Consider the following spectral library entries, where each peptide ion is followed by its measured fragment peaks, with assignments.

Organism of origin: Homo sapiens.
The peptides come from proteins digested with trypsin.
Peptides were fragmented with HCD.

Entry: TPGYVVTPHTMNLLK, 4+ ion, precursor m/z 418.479
110.072 100.0 [immonium H]
120.081 92.8
235.120 90.2
500.252 79.1 [b5-H2O]
391.198 76.7
719.412 75.1 [y6]
525.316 71.7
518.264 71.0 [b5]
129.103 70.5 [y1-H2O]
199.108 69.9 [b2]
147.113 68.7 [y1]
337.188 61.8
130.087 61.5 [y1-NH3]
318.146 61.1 [int PGY]
217.134 60.6
412.231 52.6
256.129 52.0 [b3]
428.740 47.3 [y7 2+]
405.225 46.9
251.150 44.8
245.129 43.1
136.076 43.0 [immonium Y]
324.155 42.1
662.374 40.5
471.224 37.6
195.113 36.9
155.082 36.9
389.219 36.6
342.182 35.8
149.024 33.0
227.103 32.0
490.268 27.9 [a5]
775.456 27.6
477.266 27.5 [y8 2+]
171.113 25.6 [a2]
331.690 24.8
260.197 24.2 [y2]
468.259 23.9 [y8-H2O 2+]
193.097 23.1
401.181 22.9 [b4-H2O]
856.471 22.5 [y7]
339.901 22.2
238.119 22.2 [b3-H2O]
290.150 22.1
597.279 21.4
166.061 21.4
618.363 20.9 [y5]
443.231 19.2
221.092 18.9
473.293 18.9
308.171 18.4
258.158 17.9
694.338 17.9 [int PHTMNL]
218.153 17.7
388.233 17.7
365.183 17.3
173.129 17.2
223.156 17.2
195.088 16.7
212.103 16.2
692.360 15.3
336.167 15.2 [int TPH]
487.325 14.9 [y4]
729.400 14.8
484.195 14.7 [int HTMN]
599.321 14.4 [b6-H2O]
516.274 14.2
454.278 14.1
181.097 13.9 [b2-H2O]
172.108 13.8
356.161 13.7
710.366 13.6
579.261 13.5
266.126 13.3
420.244 13.2
239.114 13.1
384.156 13.0
347.175 13.0
235.144 12.8
156.076 12.5
701.409 12.4 [y6-H2O]
364.237 12.3
143.118 12.3
355.207 12.2
128.107 12.2
617.333 12.0 [b6]
953.519 12.0 [y8]
379.207 12.0
201.124 12.0
460.224 11.9 [int TMNL]
200.140 11.5
448.218 11.4
455.228 11.4
581.251 11.3 [int PHTMN]
724.378 11.3
676.325 11.0
377.193 10.9
245.638 10.8
374.173 10.7
420.185 10.7
P(correct): 99%